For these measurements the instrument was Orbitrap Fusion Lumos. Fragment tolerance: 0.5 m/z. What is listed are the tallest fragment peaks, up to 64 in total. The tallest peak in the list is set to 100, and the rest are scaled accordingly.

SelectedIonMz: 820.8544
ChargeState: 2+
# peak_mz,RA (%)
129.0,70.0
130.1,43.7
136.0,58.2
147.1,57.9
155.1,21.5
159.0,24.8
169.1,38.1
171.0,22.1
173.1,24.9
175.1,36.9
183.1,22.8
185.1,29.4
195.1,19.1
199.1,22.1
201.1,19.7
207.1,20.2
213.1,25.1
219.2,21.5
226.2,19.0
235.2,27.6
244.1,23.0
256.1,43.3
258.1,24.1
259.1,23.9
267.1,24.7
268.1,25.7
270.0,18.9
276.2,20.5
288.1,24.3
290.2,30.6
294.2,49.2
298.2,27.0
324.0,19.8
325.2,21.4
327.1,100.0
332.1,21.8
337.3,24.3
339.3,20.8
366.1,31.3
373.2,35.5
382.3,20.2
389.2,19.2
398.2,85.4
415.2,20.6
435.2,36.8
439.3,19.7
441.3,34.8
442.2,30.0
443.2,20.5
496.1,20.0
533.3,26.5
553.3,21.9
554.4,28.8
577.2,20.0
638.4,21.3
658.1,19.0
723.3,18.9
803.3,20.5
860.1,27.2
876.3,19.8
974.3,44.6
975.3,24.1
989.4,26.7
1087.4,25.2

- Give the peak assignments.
  y(1) (147.1) | y(2) (294.2) | y(3) (441.3) | y(4) (554.4) | y(10)^2 (638.4) | b(3) (366.1) | b(4) (533.3) | b(6)^2 (373.2) | b(8) (974.3) | b(9) (1087.4) | y(1)-H2O (129.0) | y(2)-H2O (276.2) | b(4)-H3PO4 (435.2) | b(8)-H3PO4 (876.3) | b(9)-H3PO4 (989.4) | a(2) (201.1) | b(8) M+1 (975.3)

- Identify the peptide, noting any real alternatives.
  (+42.01)-GEHS(+79.97)PDDNIIFFK (very strong)

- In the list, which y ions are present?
  y1, y2, y3, y4 and y10.

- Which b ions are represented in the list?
  b3, b4, b6, b8 and b9.

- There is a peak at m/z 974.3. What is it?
  You are looking at b(8) at m/z 974.3, which corresponds to the first 8 residues (GEHSPDDN), charge 1+.